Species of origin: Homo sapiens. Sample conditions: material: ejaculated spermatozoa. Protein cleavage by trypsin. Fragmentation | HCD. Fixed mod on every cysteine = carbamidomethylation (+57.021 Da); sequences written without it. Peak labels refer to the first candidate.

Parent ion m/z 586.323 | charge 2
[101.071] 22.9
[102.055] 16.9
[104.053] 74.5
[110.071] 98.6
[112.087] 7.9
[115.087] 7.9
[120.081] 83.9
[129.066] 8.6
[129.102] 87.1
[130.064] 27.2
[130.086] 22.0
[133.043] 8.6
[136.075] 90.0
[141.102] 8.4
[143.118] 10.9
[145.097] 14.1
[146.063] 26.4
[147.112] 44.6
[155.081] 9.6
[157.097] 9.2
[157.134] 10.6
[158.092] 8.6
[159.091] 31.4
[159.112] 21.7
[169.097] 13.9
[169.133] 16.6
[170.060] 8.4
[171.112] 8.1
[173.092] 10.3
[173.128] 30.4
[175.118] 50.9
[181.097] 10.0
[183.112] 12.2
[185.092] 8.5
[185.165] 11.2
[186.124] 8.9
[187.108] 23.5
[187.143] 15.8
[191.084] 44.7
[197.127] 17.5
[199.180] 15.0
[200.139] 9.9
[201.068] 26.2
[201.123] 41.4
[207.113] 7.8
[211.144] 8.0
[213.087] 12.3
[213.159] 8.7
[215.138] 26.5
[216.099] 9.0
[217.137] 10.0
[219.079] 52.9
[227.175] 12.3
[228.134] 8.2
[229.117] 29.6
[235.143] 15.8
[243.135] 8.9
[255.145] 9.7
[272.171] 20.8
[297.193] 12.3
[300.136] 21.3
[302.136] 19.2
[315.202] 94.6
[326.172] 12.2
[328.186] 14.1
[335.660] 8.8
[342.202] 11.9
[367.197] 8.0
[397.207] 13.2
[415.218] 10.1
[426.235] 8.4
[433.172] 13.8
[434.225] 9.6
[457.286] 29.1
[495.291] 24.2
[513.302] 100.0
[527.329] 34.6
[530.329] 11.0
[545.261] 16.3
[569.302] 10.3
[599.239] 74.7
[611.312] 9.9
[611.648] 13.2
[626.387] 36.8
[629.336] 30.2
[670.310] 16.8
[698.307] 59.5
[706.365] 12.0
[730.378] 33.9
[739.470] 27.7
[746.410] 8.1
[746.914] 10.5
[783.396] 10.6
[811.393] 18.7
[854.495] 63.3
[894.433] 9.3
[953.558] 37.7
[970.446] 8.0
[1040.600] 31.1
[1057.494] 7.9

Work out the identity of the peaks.
ion	m/z
imm(M)	104.053
y(1)-18	129.102
y(1)-17	130.086
y(1)	147.112
a(2)	191.084
y(2)-18	200.139
b(2)-18	201.068
y(2)-17	201.123
b(2)	219.079
y(3)-18	297.193
b(3)-18	300.136
internal-SVD	302.136
y(3)	315.202
internal-VDL	328.186
internal-DLL	342.202
internal-PTPA	367.197
internal-SVDL	415.218
b(4)	433.172
y(5)-18	495.291
y(5)	513.302
y(6)	626.387
y(7)	739.470
y(8)	854.495
y(9)	953.558
y(10)	1040.600

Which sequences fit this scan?
MSVDLLPTPAK
P(correct): 0.99
Next best: none close

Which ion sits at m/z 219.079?
Peak m/z 219.079 -> b(2): the first 2 residues (MS), charge 1+.